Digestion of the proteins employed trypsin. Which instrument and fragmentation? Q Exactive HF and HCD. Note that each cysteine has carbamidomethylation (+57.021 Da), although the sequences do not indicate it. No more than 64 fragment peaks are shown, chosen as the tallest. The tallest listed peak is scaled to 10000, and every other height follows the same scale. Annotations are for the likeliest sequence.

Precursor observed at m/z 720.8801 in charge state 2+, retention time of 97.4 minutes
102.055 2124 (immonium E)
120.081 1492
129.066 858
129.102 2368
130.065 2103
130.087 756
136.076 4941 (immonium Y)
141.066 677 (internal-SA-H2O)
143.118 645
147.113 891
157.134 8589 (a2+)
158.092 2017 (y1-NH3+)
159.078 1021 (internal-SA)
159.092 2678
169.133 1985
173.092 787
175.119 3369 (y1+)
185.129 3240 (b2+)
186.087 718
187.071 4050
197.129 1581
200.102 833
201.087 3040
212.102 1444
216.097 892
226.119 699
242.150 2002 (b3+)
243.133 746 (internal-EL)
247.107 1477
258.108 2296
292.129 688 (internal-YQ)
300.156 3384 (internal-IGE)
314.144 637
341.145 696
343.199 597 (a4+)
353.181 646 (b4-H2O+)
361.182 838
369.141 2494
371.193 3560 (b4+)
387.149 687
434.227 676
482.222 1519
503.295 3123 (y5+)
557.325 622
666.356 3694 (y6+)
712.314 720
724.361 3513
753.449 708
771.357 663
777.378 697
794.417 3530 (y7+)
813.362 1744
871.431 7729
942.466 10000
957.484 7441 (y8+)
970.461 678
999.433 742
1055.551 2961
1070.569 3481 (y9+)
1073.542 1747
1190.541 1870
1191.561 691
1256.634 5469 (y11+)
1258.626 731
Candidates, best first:
* AIGELYQYGLSAR 99%
Mods: none | Chemical formula: C65H101N17O20 | Monoisotopic mass: 1439.7409 Da | Precursor neutral mass: 1439.746 Da | Order taken from the database: A1-I2, G9-A12
Further peaks fit a co-eluting peptide: EGAELAFTYVGER/2 at m/z 721.35, with 187.071: b2+ | 258.108: b3+ | 361.182: y3+ | 387.149: b4+ | 724.361: y6+ | 871.431: y7+ | 942.466: y8+ | 1055.551: y9+